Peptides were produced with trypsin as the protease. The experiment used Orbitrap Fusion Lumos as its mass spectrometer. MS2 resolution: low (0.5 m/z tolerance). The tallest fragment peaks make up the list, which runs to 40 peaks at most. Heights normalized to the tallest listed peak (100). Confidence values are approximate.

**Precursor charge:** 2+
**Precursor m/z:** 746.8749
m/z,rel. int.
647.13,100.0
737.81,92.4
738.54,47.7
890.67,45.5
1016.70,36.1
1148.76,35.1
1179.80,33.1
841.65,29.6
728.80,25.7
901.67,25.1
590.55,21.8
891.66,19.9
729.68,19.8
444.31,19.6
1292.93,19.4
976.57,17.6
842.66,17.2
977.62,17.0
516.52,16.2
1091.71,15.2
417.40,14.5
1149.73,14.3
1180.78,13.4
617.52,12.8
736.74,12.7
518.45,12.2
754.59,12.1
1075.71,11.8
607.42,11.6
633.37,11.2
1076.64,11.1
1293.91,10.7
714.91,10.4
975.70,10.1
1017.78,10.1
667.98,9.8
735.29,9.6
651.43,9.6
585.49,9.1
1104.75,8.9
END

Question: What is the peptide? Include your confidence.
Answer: TVLYDFHVENGAK (99%)

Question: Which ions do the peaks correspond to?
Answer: 647.13 = y11++ | 737.81 = parent-H2O++ | 1016.70 = y9 | 1179.80 = y10 | 901.67 = y8 | 590.55 = y10++ | 1292.93 = y11 | 1180.78 = y10 isotope | 617.52 = y6 | 518.45 = y5 | 754.59 = y7 | 1293.91 = y11 isotope | 975.70 = b8 | 1017.78 = y9 isotope | 1104.75 = b9

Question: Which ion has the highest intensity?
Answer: The ion at m/z 647.13 is y11++, corresponding to the last 11 residues (LYDFHVENGAK), charge 2+.